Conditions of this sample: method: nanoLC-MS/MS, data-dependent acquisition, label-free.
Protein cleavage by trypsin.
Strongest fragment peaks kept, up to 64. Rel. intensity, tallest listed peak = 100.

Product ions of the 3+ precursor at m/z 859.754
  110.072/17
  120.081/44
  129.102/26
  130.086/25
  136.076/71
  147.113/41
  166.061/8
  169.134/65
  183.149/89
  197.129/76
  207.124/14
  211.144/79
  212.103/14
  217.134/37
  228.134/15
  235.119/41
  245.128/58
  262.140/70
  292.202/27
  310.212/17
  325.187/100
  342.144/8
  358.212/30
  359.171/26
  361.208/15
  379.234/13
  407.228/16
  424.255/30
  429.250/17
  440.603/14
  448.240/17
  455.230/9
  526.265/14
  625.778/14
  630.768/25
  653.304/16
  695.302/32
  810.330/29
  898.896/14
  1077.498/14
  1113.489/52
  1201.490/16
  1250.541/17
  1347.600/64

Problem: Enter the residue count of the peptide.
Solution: Residues: 23.

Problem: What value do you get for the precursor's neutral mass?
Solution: 2576.240 Da, calculated as (m/z − 1.00728) × 3.

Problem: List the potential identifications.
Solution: {"VPLNPFLANTYPHGFVDC[Carbamidomethyl]SSVDK": "secure"}

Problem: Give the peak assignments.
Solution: immonium H (110.072), immonium F (120.081), y1-H2O (129.102), y1-NH3 (130.086), immonium Y (136.076), y1 (147.113), a2 (169.134), internal PL-CO (183.149), b2 (197.129), internal PH-CO (207.124), internal PL (211.144), internal NP (212.103), internal PF-CO (217.134), internal LN (228.134), internal PH (235.119), internal PF (245.128), y2 (262.140), b3-H2O (292.202), b3 (310.212), internal PLN (325.187), internal PFL (358.212), internal NPF (359.171), y3 (361.208), b4-NH3 (407.228), b4 (424.255), internal PFLA (429.250), y4 (448.240), y11^2+ (625.778), internal PHGFVD (653.304), y6 (695.302), y7 (810.330), y16^2+ (898.896), y19^2+ (1077.498), y10 (1113.489), y11 (1250.541), y12 (1347.600)